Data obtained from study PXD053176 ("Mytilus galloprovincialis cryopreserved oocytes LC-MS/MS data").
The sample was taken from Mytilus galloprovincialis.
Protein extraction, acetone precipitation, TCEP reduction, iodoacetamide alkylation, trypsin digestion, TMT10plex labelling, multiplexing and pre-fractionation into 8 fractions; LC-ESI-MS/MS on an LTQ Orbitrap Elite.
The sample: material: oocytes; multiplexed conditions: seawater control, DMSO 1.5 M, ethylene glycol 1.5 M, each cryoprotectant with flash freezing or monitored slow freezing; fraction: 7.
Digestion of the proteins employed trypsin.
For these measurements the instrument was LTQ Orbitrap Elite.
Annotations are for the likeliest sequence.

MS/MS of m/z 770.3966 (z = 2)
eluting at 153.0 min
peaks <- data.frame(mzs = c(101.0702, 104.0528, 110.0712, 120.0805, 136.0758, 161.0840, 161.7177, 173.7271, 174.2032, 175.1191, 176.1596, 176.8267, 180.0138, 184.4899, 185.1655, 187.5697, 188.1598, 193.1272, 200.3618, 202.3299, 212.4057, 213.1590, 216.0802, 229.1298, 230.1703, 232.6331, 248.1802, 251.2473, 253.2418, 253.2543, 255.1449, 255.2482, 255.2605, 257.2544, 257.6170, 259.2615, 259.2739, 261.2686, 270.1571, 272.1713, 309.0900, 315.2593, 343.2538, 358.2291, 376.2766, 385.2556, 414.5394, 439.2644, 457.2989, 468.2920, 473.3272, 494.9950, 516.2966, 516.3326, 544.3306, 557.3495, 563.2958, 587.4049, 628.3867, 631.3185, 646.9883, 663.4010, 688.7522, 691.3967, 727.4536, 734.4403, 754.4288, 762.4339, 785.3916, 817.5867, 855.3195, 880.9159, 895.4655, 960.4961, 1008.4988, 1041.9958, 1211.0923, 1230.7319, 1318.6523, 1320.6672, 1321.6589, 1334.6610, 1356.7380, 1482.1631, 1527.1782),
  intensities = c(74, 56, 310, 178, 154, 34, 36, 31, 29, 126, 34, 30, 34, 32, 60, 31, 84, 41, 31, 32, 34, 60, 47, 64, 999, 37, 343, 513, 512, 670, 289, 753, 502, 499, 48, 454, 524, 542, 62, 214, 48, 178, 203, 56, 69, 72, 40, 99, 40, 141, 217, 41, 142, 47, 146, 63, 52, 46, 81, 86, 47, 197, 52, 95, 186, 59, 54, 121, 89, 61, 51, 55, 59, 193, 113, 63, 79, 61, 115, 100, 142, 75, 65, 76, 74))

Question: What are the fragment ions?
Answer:
175.1191	y(1)
272.1713	y(2)
385.2556	y(3)
516.2966	y(4)
631.3185	y(5)
343.2538	b(1)
457.2989	b(2)
544.3306	b(3)
691.3967	b(4)
762.4339	b(5)
255.1449	y(2)-NH3
785.3916	y(7)-CH4SO
960.4961	b(7)-CH4SO
315.2593	a(1)
516.3326	a(3)
663.4010	a(4)
734.4403	a(5)
104.0528	imm. M
120.0805	imm. F
230.1703	tag ion

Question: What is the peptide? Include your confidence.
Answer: [+229.1629]-LNSFAM[+15.9949]DMIPR, fairly confident

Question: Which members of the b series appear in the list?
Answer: b1, b2, b3, b4 and b5.